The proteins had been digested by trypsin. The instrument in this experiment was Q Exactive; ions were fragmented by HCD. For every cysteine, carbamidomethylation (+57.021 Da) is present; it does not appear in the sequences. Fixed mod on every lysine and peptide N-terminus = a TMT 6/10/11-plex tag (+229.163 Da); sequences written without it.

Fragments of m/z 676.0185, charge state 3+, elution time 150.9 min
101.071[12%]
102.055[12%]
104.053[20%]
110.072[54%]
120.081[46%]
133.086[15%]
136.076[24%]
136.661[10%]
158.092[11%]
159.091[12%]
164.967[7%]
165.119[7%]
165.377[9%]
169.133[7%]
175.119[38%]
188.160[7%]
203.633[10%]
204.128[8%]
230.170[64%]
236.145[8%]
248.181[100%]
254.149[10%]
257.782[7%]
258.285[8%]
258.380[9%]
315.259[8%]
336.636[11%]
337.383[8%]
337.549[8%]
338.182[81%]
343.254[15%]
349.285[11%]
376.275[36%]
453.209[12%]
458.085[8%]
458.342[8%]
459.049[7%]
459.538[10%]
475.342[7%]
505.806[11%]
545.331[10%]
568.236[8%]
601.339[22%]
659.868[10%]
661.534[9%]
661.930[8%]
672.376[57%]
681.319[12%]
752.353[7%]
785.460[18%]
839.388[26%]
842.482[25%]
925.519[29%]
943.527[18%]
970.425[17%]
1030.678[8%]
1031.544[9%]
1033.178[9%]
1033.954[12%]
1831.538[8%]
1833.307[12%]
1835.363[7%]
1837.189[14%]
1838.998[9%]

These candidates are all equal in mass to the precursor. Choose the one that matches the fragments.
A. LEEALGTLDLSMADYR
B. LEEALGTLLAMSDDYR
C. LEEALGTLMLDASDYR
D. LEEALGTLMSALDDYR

LEEALGTLMSALDDYR, listed as D. Matched b and y ions stand at 10 for A, 11 for B, 11 for C and 14 for D.

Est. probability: 99%
Fragment assignments: {"175.119": "y1", "338.182": "y2", "453.209": "y3", "568.236": "y4", "681.319": "y5", "752.353": "y6", "839.388": "y7", "970.425": "y8", "343.254": "b1", "601.339": "b3", "672.376": "b4", "785.460": "b5", "842.482": "b6", "943.527": "b7", "158.092": "y1-NH3", "925.519": "b7-H2O", "315.259": "a1", "102.055": "Imm-E", "104.053": "Imm-M", "136.076": "Imm-Y", "230.170": "cleaved tag"}